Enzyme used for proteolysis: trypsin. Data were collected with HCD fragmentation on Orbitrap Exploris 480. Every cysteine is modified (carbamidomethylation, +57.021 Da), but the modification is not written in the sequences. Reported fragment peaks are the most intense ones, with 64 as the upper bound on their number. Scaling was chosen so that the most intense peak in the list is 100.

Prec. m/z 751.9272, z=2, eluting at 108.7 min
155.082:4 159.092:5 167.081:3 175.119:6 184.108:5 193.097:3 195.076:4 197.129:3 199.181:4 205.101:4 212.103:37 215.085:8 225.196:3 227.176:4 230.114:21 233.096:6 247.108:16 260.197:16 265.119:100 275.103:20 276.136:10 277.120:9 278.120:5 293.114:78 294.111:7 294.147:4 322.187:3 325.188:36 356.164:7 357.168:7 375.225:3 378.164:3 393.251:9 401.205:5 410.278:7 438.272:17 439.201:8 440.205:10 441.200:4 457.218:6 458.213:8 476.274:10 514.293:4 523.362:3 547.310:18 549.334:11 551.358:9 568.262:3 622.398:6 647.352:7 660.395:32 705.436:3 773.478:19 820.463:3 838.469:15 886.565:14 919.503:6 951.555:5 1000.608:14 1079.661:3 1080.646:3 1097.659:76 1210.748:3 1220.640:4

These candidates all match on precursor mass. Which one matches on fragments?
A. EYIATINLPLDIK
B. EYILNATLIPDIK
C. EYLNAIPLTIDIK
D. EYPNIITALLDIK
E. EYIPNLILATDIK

EYIPNLILATDIK, listed as E. How many b and y ions does each candidate match? 6 for A, 6 for B, 6 for C, 6 for D and 12 for E.

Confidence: 0.99
Fragment assignments: 260.197 [y(2)], 375.225 [y(3)], 476.274 [y(4)], 547.310 [y(5)], 660.395 [y(6)], 773.478 [y(7)], 886.565 [y(8)], 1000.608 [y(9)], 1097.659 [y(10)], 549.334 [y(10)^2+], 1210.748 [y(11)], 293.114 [b(2)], 322.187 [y(6)-NH3^2+], 275.103 [b(2)-H2O], 265.119 [a(2)], 184.108 [internal PN-CO], 199.181 [internal LI-CO], 212.103 [internal PN], 227.176 [internal LI], 325.188 [internal IPN], 401.205 [internal LATD], 438.272 [internal IPNL], 551.358 [internal PNLIL], 622.398 [internal PNLILA]